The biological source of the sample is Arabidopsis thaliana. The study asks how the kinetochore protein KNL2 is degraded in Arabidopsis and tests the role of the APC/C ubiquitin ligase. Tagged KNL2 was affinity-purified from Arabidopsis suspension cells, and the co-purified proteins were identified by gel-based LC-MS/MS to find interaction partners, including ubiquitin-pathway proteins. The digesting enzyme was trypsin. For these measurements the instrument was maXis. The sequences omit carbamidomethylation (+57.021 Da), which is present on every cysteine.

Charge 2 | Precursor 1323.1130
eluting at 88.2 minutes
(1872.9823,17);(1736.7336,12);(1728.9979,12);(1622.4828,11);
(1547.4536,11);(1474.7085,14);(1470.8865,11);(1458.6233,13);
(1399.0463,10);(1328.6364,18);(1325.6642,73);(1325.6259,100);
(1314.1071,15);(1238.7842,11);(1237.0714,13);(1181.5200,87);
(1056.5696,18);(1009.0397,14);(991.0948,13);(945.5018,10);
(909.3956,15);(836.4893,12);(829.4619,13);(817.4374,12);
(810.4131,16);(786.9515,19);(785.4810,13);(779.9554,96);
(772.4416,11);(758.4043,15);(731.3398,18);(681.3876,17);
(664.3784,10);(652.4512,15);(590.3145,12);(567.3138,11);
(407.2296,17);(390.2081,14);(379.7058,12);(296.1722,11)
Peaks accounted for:
- 1181.52: y20(2+)
- 1056.57: b10
- 681.39: b7
- 407.23: y3
- 909.40: y8
- 1314.11: prec-18(2+)
- 390.21: y3-17
- 1458.62: y12
- 1736.73: y14
- 664.38: b7-17
Peptide matches:
* IGIPSNVLDFMFDWTGSDQDYPK (confidence 0.90)
Modifications: none | Intensity explained: 26% | Cleavages seen: 7 of 22